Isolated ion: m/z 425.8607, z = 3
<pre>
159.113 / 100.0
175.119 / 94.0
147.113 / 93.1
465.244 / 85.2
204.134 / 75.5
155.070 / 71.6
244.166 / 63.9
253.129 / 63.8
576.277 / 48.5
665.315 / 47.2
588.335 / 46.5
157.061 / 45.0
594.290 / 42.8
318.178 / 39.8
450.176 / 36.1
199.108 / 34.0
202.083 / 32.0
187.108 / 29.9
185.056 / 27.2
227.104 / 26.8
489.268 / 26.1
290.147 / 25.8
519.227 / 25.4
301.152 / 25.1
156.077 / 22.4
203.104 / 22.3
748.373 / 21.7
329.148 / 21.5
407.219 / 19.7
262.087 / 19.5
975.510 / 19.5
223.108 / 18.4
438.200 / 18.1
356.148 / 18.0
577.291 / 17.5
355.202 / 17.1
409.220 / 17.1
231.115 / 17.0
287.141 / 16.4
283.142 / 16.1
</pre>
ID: M(+15.99)KENYEFNGK [99%]
Modified residues: oxidation on M1
Elemental formula: C55H82N14O19S
Error: +0.1 ppm
Matched intensity: 31%
Stretches of unproven order: M1-N4
Fragment assignments:
y1: 147.113
y2-NH3: 187.108
y2: 204.134
y3-NH3: 301.152
y3: 318.178
y4: 465.244
b4: 519.227
y5-H2O: 576.277
y5: 594.290

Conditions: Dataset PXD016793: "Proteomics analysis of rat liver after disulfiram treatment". The sample was obtained from Rattus norvegicus. The sample: strain: Sprague-Dawley; material: liver; treatment: none (standard diet alone); dose: 0 mg/kg body weight; medium: standard diet; time: 12 weeks. Cleavage enzyme: trypsin. Spectra from Q Exactive, fragmentation method HCD.